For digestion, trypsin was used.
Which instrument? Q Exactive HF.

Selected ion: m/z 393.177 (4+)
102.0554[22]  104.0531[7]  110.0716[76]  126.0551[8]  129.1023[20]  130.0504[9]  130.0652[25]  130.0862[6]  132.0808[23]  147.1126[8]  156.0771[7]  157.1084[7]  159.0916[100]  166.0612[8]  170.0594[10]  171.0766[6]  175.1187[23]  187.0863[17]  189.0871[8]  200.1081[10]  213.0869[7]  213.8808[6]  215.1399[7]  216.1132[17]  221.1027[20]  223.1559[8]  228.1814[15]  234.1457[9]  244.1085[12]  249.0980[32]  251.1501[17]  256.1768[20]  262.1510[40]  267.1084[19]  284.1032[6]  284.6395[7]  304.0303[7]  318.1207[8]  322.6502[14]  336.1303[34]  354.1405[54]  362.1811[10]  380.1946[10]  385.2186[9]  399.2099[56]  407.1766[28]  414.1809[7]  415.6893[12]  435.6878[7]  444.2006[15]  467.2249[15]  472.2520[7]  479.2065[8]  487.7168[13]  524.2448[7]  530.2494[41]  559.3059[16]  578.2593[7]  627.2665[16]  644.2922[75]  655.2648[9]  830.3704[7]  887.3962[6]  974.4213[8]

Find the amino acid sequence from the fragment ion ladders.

Precursor m/z 393.177 at 4+ works out to 1568.679 Da neutral mass.

The y series is read from the C-terminus and starts from water plus a proton (19.018):
y1 175.1187: +156.1009 = R
y2 262.1510: +87.0323 = S
y3 399.2099: +137.0589 = H
y4 530.2494: +131.0395 = M
y5 644.2922: +114.0428 = N
y6 830.3704: +186.0782 = W
y7 887.3962: +57.0258 = G
y8 974.4213: +87.0251 = S
How far from the last y ion to MH+? 595.26 = an unread stretch

b series, N-terminal end first, starting from the mass of a proton (1.007):
b(n) 354.1405: +353.1332 = an unread stretch
b(n) 467.2249: +113.0844 = L/I

b 467.2249 plus y 974.4213 differs from the neutral mass plus two protons by 129.05 = E

The steps fix [353.1332 Da]LESGWNMHSR, where a mass stands for residues that they leave open. Read L as L or I.

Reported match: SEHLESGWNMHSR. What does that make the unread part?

SEH accounts for the 353.1332 gap (calc. 353.134).
Peptide mass: 1568.679 Da (calculated).

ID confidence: 99%
Labelled peaks: y1+ = 175.1187; y2+ = 262.1510; y3+ = 399.2099; y3++ = 200.1081; y4+ = 530.2494; y5+ = 644.2922; y5++ = 322.6502; y6+ = 830.3704; y6++ = 415.6893; y7+ = 887.3962; y7++ = 444.2006; y8+ = 974.4213; y8++ = 487.7168; b3+ = 354.1405; b4+ = 467.2249; y1-H2O+ = 157.1084; y5-NH3+ = 627.2665; y6-NH3++ = 407.1766; y7-NH3++ = 435.6878; y8-NH3++ = 479.2065; b3-H2O+ = 336.1303; b5-H2O+ = 578.2593; a2+ = 189.0871; internal GW-CO = 216.1132; internal HL-CO = 223.1559; internal GW = 244.1085; internal EH-H2O = 249.0980; internal HL = 251.1501; internal EH = 267.1084; internal EHL-H2O = 362.1811; internal EHL = 380.1946; imm E = 102.0554; imm M = 104.0531; imm H = 110.0716; imm W = 159.0916